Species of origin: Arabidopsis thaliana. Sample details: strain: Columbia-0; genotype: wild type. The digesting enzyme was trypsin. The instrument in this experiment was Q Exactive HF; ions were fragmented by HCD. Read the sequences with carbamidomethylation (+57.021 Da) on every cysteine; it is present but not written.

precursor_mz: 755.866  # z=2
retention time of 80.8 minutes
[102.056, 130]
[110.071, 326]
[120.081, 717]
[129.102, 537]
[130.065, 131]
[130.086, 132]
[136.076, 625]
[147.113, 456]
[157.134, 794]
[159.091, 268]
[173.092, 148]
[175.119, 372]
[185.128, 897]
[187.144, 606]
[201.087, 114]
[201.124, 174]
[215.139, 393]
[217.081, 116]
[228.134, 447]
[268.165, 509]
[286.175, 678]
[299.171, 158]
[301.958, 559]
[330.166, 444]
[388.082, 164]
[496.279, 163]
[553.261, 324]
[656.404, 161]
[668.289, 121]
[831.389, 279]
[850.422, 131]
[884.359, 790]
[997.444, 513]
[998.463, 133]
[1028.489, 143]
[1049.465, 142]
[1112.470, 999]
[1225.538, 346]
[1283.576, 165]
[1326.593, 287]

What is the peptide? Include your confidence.
LATLDLSEN(deam)GFSDK
Confidence in the match: very strong, 98%

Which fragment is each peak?
1112.470 y10
185.128 b2
157.134 a2
884.359 y8
120.081 Imm-F
286.175 b3
187.144 int TL-CO
129.102 y1-H2O
997.444 y9
268.165 b3-H2O
147.113 y1
330.166 int TLD
215.139 int TL
1225.538 y11
553.261 y5
1326.593 y12
201.124 int LS
496.279 b5-H2O
173.092 int AT
998.463 b10-NH3
130.086 y1-NH3
102.056 Imm-E
668.289 y6
217.081 int SE